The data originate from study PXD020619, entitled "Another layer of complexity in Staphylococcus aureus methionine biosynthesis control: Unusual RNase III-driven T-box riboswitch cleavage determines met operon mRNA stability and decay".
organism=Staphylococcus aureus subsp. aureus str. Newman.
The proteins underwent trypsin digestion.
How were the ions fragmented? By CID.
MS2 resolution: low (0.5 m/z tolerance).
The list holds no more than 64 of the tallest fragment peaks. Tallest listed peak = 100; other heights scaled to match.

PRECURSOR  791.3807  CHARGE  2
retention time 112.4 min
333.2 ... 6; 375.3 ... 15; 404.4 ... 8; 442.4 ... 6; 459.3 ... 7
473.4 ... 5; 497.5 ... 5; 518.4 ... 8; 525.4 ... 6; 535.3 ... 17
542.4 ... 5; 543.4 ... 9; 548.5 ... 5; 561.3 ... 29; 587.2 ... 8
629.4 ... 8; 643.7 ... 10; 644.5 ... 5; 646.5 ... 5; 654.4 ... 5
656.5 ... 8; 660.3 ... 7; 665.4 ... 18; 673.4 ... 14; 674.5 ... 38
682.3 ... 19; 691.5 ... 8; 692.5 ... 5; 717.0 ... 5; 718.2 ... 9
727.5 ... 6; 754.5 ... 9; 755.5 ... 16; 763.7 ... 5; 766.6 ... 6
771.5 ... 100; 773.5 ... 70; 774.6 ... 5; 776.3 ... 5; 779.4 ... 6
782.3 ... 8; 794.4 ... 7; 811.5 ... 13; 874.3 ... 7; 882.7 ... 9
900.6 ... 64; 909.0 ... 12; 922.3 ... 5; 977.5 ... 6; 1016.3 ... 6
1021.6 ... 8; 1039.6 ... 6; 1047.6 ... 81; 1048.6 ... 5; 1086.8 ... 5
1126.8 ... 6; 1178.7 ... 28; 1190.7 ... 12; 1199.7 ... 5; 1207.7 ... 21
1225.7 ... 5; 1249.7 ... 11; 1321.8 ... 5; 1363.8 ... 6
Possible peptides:
* FANAMFEPLWNNK 99%
Mods: none; Monoisotopic mass: 1580.7446 Da; Backbone bonds with an ion: 11 of 12; Protein's organism: Staphylococcus aureus; Observed mass: 1580.747 Da; Residues whose order the peaks leave open: N12-K13
Identified fragments: 375.3 [y3], 561.3 [y4], 674.5 [y5], 771.5 [y6], 900.6 [y7], 1047.6 [y8], 1178.7 [y9], 1249.7 [y10], 1363.8 [y11], 718.2 [y12^2], 333.2 [b3], 404.4 [b4], 535.3 [b5], 811.5 [b7], 1021.6 [b9], 1207.7 [b10], 1321.8 [b11], 543.4 [y4-H2O], 656.5 [y5-H2O], 754.5 [y6-NH3], 673.4 [y11-H2O^2], 518.4 [b5-NH3], 665.4 [b6-NH3], 794.4 [b7-NH3], 1190.7 [b10-NH3], 682.3 [b6 or y11^2], 1048.6 [y8 13C]